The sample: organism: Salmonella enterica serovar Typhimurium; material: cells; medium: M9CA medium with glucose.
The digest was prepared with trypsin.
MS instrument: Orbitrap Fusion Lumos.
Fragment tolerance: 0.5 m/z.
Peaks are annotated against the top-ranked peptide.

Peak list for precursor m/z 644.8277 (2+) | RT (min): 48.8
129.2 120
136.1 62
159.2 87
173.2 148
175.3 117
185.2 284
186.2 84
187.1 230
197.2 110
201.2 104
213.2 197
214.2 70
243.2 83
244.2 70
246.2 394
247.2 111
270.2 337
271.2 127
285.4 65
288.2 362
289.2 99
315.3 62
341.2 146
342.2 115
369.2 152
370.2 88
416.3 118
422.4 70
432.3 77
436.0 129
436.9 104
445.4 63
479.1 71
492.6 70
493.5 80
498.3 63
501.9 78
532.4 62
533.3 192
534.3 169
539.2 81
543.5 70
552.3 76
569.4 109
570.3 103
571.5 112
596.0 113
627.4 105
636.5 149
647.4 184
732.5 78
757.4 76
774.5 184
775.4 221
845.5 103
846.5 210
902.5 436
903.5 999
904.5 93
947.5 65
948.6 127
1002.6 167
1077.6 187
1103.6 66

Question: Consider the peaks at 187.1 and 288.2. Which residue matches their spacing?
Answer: Gap of 101.1 observed, consistent with residue mass 101.0 for threonine (T).

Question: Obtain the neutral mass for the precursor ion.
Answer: Using (m/z − 1.00728) × 2, the mass is 1287.641 Da.

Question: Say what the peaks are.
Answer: 175.3 [y1 +R]; 246.2 [y2 +A]; 432.3 [y4 +AD]; 533.3 [y5 +T]; 774.5 [y7 +QL]; 845.5 [y8 +A]; 902.5 [y9 +G]; 187.1 [b2 +GE]; 288.2 [b3 +T]; 757.4 [y7-NH3]; 270.2 [b3-H2O]; 369.2 [b4-H2O]; 498.3 [b6-NH3]; 159.2 [a2]; 416.3 [a5]

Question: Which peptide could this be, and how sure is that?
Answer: {"GETVGAQLTADAR": "99%"}

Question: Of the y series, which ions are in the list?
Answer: y1, y2, y4, y5, y7, y8 and y9.

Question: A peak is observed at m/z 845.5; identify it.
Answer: m/z: 845.5 | Ion: y8 | Description: the last 8 residues (AQLTADAR), charge 1+

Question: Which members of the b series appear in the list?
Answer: b2 and b3.